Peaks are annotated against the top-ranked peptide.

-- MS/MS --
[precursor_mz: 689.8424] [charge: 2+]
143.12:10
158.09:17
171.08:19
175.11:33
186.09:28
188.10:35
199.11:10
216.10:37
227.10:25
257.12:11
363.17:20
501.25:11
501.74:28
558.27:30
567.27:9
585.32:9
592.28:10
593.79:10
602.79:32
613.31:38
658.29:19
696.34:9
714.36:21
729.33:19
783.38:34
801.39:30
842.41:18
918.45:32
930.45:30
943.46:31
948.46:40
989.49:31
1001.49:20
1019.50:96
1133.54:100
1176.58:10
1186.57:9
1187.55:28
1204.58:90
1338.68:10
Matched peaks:
175.11 y2+ +VG
216.10 b2+ +NT
363.17 b3+ +F
613.31 b5+ +LH
714.36 b6+ +T
801.39 b7+ +S
948.46 b8+ +F
1019.50 b9+ +A
1133.54 b10+ +N
567.27 b10++
1204.58 b11+ +A
602.79 b11++
696.34 b6-H2O+
783.38 b7-H2O+
930.45 b8-H2O+
1001.49 b9-H2O+
501.25 b9-H2O++
501.74 b9-NH3++
558.27 b10-H2O++
1186.57 b11-H2O+
1187.55 b11-NH3+
593.79 b11-H2O++
188.10 a2+
585.32 a5+
1176.58 a11+
158.09 internal AN-CO
186.09 internal AN
257.12 internal ANA
Candidate sequences: {"NTFLHTSFANAVG": 0.99}
Chemical formula: C62H91N17O19; Share of listed intensity explained: 79%; Bond coverage: 9 of 12; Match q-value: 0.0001; Precursor neutral mass: 1377.670 Da; Order taken from the database: N1-T2, L4-H5, V12-G13

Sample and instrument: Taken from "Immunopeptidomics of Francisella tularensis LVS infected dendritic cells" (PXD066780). Digestion: none; peptides measured without protease treatment. Data were collected on Q Exactive.